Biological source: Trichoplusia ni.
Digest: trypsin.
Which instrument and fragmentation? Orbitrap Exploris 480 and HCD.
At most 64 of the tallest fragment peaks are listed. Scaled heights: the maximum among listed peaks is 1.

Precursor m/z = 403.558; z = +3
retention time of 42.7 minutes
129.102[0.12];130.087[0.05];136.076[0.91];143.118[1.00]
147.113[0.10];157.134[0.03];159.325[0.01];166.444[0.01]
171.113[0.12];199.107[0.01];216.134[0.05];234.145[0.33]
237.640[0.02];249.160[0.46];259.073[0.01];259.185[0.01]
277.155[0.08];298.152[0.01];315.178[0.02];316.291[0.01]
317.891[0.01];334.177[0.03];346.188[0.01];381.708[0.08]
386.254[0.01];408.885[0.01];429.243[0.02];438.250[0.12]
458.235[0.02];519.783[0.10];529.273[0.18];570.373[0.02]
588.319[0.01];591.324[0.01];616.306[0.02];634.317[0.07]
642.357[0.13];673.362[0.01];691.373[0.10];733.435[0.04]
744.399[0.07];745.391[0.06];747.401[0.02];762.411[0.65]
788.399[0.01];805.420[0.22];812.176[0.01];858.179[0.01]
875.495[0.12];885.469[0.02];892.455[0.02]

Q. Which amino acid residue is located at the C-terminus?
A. K (lysine).

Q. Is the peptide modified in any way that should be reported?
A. No modifications to list.

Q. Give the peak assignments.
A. y1 (147.113), y2 (234.145), y6 (691.373), y6²⁺ (346.188), y7 (762.411), y7²⁺ (381.708), y8 (875.495), y8²⁺ (438.250), y9²⁺ (519.783), b2 (171.113), b3 (334.177), y1-H2O (129.102), y1-NH3 (130.087), y2-H2O (216.134), y6-H2O (673.362), y7-NH3 (745.391), b7-NH3 (744.399), a2 (143.118), IY-CO internal (249.160), IY internal (277.155), ASR internal (315.178), SRVD internal (458.235), imm Y (136.076)

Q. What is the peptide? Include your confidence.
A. GIYIASRVDSK - 99%